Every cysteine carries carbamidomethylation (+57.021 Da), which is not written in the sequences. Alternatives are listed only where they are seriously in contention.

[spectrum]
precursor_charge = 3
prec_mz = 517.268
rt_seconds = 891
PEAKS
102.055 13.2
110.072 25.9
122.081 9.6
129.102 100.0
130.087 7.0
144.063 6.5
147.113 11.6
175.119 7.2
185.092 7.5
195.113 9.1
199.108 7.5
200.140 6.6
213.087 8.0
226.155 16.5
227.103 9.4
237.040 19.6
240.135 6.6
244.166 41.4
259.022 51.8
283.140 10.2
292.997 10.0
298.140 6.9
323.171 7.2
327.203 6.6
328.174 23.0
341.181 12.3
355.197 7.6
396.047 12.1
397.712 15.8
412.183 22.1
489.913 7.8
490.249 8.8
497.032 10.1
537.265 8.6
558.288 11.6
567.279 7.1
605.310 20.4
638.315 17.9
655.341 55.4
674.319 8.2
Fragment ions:
147.113: y1
244.166: y2
558.288: y5
655.341: y6
328.174: y6^2
605.310: y11^2
226.155: b2
341.181: b3
567.279: b5
638.315: b6
129.102: y1-18
130.087: y1-17
355.197: y3-18
323.171: b3-18
283.140: int. PGQ
298.140: int. PEA
412.183: int. EPGQ
102.055: imm(E)
Assignment: KPDPEAKEPGQEPK (99%)
Elemental formula: C67H108N18O24; Calculated monoisotopic mass: 1548.7784 Da; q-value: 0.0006; Species: Macrostomum lignano; Observed mass: 1548.782 Da

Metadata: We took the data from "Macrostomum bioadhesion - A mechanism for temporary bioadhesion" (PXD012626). Origin (species): Macrostomum lignano. The sample: strain: DV1. Digestion was done with trypsin. Peptides were fragmented with HCD and the spectra were recorded on Q Exactive.